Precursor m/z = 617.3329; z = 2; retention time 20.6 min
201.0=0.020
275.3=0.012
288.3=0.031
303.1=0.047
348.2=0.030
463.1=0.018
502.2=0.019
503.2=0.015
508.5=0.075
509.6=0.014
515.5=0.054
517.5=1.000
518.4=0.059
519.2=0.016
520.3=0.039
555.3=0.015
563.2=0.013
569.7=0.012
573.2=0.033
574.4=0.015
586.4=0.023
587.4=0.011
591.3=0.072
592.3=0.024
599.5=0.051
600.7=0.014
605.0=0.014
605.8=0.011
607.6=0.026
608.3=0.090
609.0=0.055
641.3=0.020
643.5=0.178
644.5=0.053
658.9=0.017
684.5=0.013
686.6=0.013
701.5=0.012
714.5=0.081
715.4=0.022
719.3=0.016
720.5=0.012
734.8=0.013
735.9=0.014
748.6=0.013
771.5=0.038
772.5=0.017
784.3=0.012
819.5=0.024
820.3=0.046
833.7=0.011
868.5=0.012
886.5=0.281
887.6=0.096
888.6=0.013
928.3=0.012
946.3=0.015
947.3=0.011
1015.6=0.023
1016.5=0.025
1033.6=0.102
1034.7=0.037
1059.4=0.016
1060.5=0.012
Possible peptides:
* SLFN[+0.9840]GAGANILR [high]
PTMs: deamidation on N4
Precursor error: -0.1 ppm
Bond coverage: 8 of 11
From protein: ADP/ATP translocase (LEL_09611, A0A168C705)
Precursor neutral mass: 1232.651 Da
Order not shown by the fragments: S1-L2, N9-I10, L11-R12
Annotation: y2 = 288.3, y4 = 515.5, y5 = 586.4, y6 = 643.5, y7 = 714.5, y8 = 771.5, y9 = 886.5, y10 = 1033.6, y10(2+) = 517.5, b2 = 201.0, b3 = 348.2, b5 = 520.3, b6 = 591.3, y10-18 = 1015.6, y10-17 = 1016.5, precursor-18(2+) = 608.3, y5 M+1 = 587.4, b6 M+1 = 592.3, y6 M+1 = 644.5, y7 M+1 = 715.4, y8 M+1 = 772.5, y9 M+1 = 887.6, y10 M+1 = 1034.7

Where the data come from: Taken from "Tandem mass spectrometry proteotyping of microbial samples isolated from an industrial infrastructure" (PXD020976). Digested with trypsin. Mass spectrometer used: LTQ Orbitrap. Fragment masses are of low resolution, good to about 0.5 m/z.